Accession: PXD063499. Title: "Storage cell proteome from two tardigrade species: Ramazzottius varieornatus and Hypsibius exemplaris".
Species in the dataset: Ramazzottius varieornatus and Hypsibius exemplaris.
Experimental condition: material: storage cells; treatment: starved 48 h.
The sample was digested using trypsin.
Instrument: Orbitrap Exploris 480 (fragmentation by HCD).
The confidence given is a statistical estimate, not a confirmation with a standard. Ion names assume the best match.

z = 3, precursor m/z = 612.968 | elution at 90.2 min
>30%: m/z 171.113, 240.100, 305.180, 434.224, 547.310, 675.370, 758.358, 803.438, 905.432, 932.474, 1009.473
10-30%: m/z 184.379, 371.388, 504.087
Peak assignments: 305.180 (y3 +SAK), 434.224 (y4 +E), 547.310 (y5 +L), 675.370 (y6 +Q), 803.438 (y7 +Q), 932.474 (y8 +E), 171.113 (b2 +VA), 758.358 (b7), 905.432 (b8 +F)
Possible identities:
- VALSEEEFEQQLESAK - 99%
Theoretical neutral mass: 1835.8789 Da; Intensity explained: 77%; Cleavages seen: 8 of 15; From protein: Methylcrotonoyl-CoA carboxylase subunit alpha, mitochondrial (RvY_07173-1, A0A1D1V4E1); Species: Ramazzottius varieornatus; Precursor neutral mass: 1835.882 Da